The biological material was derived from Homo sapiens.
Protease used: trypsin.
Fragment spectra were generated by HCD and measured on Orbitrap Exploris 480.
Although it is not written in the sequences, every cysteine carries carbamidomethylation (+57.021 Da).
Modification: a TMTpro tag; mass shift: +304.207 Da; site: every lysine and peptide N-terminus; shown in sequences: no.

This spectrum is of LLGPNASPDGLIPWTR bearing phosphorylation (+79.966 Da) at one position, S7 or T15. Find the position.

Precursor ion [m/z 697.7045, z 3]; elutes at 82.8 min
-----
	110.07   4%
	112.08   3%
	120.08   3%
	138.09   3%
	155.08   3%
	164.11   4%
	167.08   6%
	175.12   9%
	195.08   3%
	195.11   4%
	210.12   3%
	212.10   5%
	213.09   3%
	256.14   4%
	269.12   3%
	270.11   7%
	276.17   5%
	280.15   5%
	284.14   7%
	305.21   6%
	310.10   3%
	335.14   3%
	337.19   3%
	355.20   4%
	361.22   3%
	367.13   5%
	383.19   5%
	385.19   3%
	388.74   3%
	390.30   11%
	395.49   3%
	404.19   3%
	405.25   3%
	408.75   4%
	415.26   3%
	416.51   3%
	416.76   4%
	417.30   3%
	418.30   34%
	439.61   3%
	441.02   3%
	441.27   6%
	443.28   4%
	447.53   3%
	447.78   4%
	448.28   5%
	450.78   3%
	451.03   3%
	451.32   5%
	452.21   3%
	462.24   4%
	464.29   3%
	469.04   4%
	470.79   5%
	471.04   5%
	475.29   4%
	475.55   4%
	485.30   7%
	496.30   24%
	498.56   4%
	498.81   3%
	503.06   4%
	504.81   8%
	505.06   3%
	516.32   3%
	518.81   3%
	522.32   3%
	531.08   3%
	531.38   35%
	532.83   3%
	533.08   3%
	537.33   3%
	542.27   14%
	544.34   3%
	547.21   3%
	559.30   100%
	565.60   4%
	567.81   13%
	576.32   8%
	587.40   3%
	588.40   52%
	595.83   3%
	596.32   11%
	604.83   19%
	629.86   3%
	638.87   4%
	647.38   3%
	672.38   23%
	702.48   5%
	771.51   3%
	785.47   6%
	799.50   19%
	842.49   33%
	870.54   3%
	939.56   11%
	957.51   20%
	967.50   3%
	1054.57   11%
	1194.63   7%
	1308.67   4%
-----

It is on S7, making the peptide LLGPNAS(+79.97)PDGLIPWTR. It is S7, and not T15, that fits y4+ at 559.30, y5+ at 672.38 and y7+ at 842.49.

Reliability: 99%
Interpreted peaks: y4+ (559.30), b3+ (588.40), b2+ (531.38), b1+ (418.30), y7+ (842.49), y5+ (672.38), y8+ (957.51), b5+ (799.50), y4-NH3+ (542.27), b7-H3PO4+ (939.56), y9+ (1054.57), a1+ (390.30), y1+ (175.12), int. PDG (270.11), y11-H3PO4+ (1194.63), int. PW (284.14), y6+ (785.47), intact tag (305.21), y4++ (280.15), int. PDGL (383.19), int. PN (212.10), y2+ (276.17), y12-H3PO4+ (1308.67), int. PW-CO (256.14), y3+ (462.24), int. PD (213.09), b6+ (870.54), int. GP (155.08), int. GPN (269.12), int. PWT (385.19), a5+ (771.51)